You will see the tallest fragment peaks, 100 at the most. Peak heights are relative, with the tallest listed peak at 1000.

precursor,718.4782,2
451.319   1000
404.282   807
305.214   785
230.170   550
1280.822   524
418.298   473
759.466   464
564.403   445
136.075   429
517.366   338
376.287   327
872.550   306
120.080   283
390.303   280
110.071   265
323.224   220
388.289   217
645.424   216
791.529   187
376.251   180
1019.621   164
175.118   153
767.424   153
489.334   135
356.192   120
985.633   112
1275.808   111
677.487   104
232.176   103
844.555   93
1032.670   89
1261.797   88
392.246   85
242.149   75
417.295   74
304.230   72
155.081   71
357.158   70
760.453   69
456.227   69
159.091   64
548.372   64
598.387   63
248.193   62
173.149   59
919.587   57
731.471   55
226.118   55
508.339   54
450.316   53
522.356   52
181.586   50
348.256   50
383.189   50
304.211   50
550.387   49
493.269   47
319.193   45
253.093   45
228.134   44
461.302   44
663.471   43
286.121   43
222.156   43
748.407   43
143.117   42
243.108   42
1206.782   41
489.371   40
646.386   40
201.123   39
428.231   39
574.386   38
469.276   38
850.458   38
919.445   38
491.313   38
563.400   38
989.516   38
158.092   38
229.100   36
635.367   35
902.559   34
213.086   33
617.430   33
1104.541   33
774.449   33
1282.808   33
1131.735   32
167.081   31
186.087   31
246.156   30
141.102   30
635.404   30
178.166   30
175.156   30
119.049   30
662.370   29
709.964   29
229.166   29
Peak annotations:
451.319: y1
564.403: y2
677.487: y3
791.529: y4
919.587: y5
1032.670: y6
404.282: b1
517.366: b2
645.424: b3
759.466: b4
872.550: b5
985.633: b6
902.559: y5-NH3
376.287: a1
489.371: a2
617.430: a3
731.471: a4
844.555: a5
709.964: prec-NH3++
356.192: internal LQN
469.276: internal LQNL
305.214: cleaved tag
Leading candidate: [TMTpro]-VLQNLLK[TMTpro] (prob. 60%) or [TMTpro]-VLQNIIK[TMTpro] (prob. 40%)
The I/L forms fit the peaks equally well.

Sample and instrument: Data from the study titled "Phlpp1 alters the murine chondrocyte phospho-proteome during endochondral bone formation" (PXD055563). Sample: Mus musculus. Sample conditions: material: chondrocytes; extract: total protein (unenriched); fraction: 10. The proteins were cleaved with trypsin. Run on Orbitrap Fusion Lumos.